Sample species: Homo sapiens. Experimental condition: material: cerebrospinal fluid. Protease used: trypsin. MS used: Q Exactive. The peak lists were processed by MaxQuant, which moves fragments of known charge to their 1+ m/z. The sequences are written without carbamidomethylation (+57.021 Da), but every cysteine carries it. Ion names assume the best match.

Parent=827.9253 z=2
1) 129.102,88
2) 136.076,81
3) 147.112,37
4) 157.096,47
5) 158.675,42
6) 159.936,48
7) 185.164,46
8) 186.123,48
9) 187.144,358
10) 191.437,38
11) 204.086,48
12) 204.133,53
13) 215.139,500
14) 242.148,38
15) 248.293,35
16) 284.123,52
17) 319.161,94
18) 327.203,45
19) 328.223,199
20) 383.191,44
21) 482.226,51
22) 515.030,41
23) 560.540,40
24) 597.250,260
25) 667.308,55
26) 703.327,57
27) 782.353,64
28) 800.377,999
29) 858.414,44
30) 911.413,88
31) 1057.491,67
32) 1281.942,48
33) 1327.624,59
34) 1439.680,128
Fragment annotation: {"147.11": "y1 +K", "204.13": "y2 +G", "319.16": "y3 +N[Deamidated]", "703.33": "y7", "800.38": "y8 +P", "1327.62": "y12", "215.14": "b2 +TI", "328.22": "b3 +I", "129.10": "y1-H2O", "186.12": "y2-H2O", "911.41": "y9-NH3", "187.14": "a2", "327.20": "internal IVN", "482.23": "internal PPSEA", "597.25": "internal PPSEAN[Deamidated]"}
Sequence: TIIVNWQPPSEAN[Deamidated]GK, 98%
Formula: C74H115N19O24
Explained intensity: 74%
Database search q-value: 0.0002
Source protein: Neogenin (NEO1, Q92859)
Residues: 972-986
Species: Homo sapiens
Precursor neutral mass: 1653.836 Da
Order not fixed by the main ion series: T1-I2, V4-Q7, P9-A12